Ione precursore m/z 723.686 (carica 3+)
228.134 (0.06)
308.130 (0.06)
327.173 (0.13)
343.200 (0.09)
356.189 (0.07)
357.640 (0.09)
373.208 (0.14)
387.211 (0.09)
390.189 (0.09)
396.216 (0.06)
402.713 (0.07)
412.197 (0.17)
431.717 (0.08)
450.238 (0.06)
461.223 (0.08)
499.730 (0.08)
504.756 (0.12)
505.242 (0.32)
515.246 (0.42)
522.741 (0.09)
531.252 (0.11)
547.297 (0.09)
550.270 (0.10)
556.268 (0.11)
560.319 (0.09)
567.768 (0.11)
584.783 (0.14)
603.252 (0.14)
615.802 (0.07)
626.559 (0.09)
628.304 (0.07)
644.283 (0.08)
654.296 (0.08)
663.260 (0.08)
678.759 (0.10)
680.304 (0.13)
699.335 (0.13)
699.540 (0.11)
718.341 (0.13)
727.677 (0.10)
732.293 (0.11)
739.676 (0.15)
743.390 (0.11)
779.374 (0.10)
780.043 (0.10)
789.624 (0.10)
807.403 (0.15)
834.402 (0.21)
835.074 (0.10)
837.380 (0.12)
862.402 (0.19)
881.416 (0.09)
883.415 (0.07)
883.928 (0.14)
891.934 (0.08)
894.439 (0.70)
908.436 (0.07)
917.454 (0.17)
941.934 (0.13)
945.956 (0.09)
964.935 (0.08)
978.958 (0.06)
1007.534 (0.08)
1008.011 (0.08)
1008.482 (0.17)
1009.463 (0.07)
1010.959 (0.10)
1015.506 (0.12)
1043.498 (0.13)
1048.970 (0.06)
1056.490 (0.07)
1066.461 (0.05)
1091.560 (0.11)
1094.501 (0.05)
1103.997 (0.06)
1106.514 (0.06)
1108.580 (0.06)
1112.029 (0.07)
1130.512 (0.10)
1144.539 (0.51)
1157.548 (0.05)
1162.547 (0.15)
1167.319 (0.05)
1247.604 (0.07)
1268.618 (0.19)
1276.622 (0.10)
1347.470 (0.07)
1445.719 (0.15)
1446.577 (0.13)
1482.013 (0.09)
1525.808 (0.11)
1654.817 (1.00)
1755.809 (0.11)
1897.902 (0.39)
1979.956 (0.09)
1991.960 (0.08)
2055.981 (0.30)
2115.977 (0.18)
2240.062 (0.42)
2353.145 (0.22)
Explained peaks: y7 = 807.40, y8 +S = 894.44, y9 +I = 1007.53, y10 +T = 1108.58, y14(2+) = 779.37, y15 +P = 1654.82, y16(2+) +Q = 891.93, y17 +D = 1897.90, y19 +GT = 2055.98, b5 = 515.25, b8 +PLD(na) = 862.40, b11 +QAT = 1162.55, y10-NH3 = 1091.56, y16-NH3(2+) = 883.42, b10-H2O = 1043.50, b11-H2O = 1144.54, a8 = 834.40, ATIS internal = 373.21
What it could be:
  LGTDQPLDQATISLQM(ox)GTNK with a sodium ion in place of a proton (+21.982 Da) (unlocalised)	very likely, 90%

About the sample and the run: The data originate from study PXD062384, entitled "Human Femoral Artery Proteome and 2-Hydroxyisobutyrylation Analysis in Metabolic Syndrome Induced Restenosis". The origin of the sample is Homo sapiens. Digest: trypsin. Mass spectrometer: timsTOF Pro. Note that fragments of known charge are reported as if singly charged.